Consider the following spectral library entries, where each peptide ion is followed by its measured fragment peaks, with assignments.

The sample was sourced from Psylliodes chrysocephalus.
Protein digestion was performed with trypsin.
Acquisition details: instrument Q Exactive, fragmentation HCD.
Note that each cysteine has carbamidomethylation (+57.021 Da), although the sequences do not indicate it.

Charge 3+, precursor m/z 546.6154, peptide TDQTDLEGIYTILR
(120.081, 70); (129.102, 13); (130.086, 9); (136.076, 42) immonium Y; (141.066, 5); (143.118, 16); (147.113, 18); (171.113, 14); (173.128, 11); (175.119, 15) y1+
(177.102, 98); (185.165, 10); (187.144, 9); (189.087, 4) a2+; (199.108, 4); (199.181, 5); (201.124, 5); (205.097, 28); (215.139, 23); (217.081, 21) b2+
(218.150, 9); (230.077, 4); (230.149, 4); (234.124, 15); (243.134, 38); (245.076, 14); (248.161, 57); (256.091, 9); (262.117, 5); (288.202, 14) y2+
(305.117, 9); (333.202, 4) y5++; (345.142, 14) b3+; (356.217, 25); (358.730, 5); (361.244, 31); (401.286, 22) y3+; (403.148, 8); (443.143, 4); (474.327, 35)
(502.335, 45) y4+; (518.177, 4); (543.203, 9) b5-H2O+; (561.213, 12) b5+; (585.357, 4); (603.371, 59); (665.268, 4); (665.398, 89) y5+; (674.300, 8) b6+; (684.298, 4)
(704.252, 10); (708.395, 4); (716.455, 100); (722.255, 9); (787.293, 11); (805.301, 17); (815.517, 16); (823.302, 13); (831.364, 10); (835.502, 20) y7+
(860.352, 9) b8+; (894.458, 13); (995.511, 13); (1540.844, 4)
Confidence: 99%